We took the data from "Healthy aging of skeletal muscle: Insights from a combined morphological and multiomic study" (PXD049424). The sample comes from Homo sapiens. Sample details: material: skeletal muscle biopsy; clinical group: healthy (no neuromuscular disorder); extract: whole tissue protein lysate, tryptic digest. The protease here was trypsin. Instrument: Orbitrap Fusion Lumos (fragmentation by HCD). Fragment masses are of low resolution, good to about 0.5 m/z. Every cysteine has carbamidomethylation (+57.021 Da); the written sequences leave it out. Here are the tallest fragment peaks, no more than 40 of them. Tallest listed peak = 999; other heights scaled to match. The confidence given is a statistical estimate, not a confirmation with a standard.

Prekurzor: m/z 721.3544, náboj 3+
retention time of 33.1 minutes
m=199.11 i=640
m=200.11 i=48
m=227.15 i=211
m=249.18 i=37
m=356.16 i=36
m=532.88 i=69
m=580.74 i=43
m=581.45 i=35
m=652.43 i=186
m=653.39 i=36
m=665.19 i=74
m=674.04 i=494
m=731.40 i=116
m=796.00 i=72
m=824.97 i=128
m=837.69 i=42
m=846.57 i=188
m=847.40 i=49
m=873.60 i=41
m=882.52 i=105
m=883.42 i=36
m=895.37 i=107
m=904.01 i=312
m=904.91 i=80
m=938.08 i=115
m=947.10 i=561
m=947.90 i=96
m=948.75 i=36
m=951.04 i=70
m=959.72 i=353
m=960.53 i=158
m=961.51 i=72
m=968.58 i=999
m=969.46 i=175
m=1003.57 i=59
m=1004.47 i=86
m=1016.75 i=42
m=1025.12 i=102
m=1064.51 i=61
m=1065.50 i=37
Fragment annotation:
  199.11 a2
  227.15 b2
  356.16 b3
  580.74 y10^2
  674.04 y11^2
  731.40 y12^2
  796.00 y13^2
  846.57 y14^2
  895.37 y15-NH3^2 or y15-H2O^2
  904.01 y15^2
  951.04 b16^2
  959.72 y16-H2O^2
  968.58 y16^2
  1004.47 y9
  1025.12 y17^2
Rank 1: LIEDTEDWRPRTGTTQ[+0.9840]SR
Conf.: uncertain
Also possible: LIEDTEDWR[+0.9840]PRTGTTQSR (outside chance); LIEDTEDWRPR[+0.9840]TGTTQSR (outside chance)
Positional isomers that this scan does not fully resolve.
Species: Homo sapiens; Precursor neutral mass: 2161.041 Da